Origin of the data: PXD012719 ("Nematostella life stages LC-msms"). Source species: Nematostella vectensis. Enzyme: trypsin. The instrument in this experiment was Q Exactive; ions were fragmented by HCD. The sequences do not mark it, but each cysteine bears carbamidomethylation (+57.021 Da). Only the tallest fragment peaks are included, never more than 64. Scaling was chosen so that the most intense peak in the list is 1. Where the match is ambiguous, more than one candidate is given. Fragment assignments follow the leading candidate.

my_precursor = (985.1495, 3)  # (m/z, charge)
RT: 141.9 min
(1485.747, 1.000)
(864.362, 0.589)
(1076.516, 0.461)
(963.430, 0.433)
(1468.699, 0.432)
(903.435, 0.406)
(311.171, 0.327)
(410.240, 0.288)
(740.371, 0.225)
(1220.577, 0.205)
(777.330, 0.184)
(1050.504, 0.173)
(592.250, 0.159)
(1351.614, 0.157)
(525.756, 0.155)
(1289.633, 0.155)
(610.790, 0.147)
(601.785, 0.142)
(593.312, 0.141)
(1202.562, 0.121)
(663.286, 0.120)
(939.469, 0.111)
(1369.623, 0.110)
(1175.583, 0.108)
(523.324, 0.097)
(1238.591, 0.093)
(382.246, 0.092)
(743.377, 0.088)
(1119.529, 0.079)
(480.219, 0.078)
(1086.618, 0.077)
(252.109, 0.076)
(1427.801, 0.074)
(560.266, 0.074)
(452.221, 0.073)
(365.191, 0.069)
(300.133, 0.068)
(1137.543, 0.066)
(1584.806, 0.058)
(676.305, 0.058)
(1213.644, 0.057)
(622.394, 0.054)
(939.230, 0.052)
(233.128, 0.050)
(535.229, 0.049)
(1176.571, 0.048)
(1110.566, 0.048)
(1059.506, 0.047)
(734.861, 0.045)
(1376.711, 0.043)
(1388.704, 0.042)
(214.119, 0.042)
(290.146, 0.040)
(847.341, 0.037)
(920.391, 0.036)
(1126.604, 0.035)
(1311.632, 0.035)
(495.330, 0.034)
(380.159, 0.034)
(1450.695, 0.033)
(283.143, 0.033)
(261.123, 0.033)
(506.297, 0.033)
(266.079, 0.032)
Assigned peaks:
290.146	y2 +DR
535.229	y4 +NM
592.250	y5 +G
663.286	y6 +A
777.330	y7 +N
864.362	y8 +S
963.430	y9 +V
1076.516	y10 +L
1175.583	y11 +V
1289.633	y12 +N
1388.704	y13 +V
1485.747	y14 +P
743.377	y14^2
1584.806	y15 +V
252.109	b2 +NH
365.191	b3 +L
480.219	b4 +D
740.371	b6 +IF
903.435	b7 +Y
452.221	b7^2
1050.504	b8 +F
525.756	b8^2
1137.543	b9 +S
1238.591	b10 +T
1369.623	b11 +M
1468.699	b12 +V
939.469	b16^2
847.341	y8-NH3
1119.529	b9-H2O
560.266	b9-H2O^2
1220.577	b10-H2O
610.790	b10-H2O^2
1351.614	b11-H2O
676.305	b11-H2O^2
214.119	internal VN
311.171	internal PVN
410.240	internal VPVN
523.324	internal PVNVL
622.394	internal PVNVLV
Interpretation: NHLDIFYFSTMVPVNVLVSNAGNMDR (prob. 99%)
PTMs: none
Chemical formula: C131H201N35O39S2
Theoretical neutral mass: 2952.4262 Da
Matched intensity: 83%
Backbone bonds with an ion: 21 of 25
Protein: AP complex subunit beta (NEMVEDRAFT_v1g190491, A7SJK8)
Position in protein: 811-836
Species: Nematostella vectensis
Measured neutral mass: 2952.427 Da
Order not shown by the fragments: N1-H2, I5-F6, N23-M24, D25-R26